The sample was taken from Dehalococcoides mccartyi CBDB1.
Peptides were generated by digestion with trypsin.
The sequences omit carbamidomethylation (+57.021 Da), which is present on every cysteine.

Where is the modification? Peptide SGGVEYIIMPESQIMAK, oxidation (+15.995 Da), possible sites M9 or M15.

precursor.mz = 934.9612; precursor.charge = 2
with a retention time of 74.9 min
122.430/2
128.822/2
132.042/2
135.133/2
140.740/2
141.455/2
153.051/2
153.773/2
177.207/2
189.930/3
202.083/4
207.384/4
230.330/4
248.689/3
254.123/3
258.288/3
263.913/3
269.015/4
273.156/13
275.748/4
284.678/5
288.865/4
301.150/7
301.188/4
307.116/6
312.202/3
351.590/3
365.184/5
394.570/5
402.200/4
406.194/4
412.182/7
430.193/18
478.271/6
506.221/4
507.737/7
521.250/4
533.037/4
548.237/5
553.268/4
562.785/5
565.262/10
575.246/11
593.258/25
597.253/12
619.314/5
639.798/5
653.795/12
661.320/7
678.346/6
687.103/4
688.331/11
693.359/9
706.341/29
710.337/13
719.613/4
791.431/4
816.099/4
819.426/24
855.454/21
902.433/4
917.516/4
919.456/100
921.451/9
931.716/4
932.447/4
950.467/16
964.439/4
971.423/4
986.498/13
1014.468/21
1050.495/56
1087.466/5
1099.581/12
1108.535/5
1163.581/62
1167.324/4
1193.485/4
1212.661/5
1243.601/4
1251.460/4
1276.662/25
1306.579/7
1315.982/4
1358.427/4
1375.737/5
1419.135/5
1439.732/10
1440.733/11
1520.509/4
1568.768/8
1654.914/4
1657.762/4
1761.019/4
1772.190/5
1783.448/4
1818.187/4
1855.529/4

The modification is on M15: SGGVEYIIMPESQIM[Oxidation]AK. On the basis of y6 at 693.359, y8 at 919.456 and b9 at 950.467, the site that fits is M15, not M9.

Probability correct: 0.99
Fragment ions: {"b3": 202.083, "a4": 273.156, "b4": 301.150, "y3-CH4SO": 301.188, "y3": 365.184, "a5": 402.200, "int(EYI)": 406.194, "b5-H2O": 412.182, "b5": 430.193, "y4": 478.271, "a6": 565.262, "b6-H2O": 575.246, "b6": 593.258, "a7": 678.346, "b7-H2O": 688.331, "y6": 693.359, "b7": 706.341, "a8": 791.431, "b8": 819.426, "y8-CH4SO": 855.454, "y8-NH3": 902.433, "y8": 919.456, "b9-H2O": 932.447, "b9": 950.467, "y9-CH4SO": 986.498, "y9": 1050.495, "y10-CH4SO": 1099.581, "y10": 1163.581, "y11-CH4SO": 1212.661, "y11": 1276.662, "y12-CH4SO": 1375.737, "y12": 1439.732, "y12 M+1": 1440.733, "y13": 1568.768}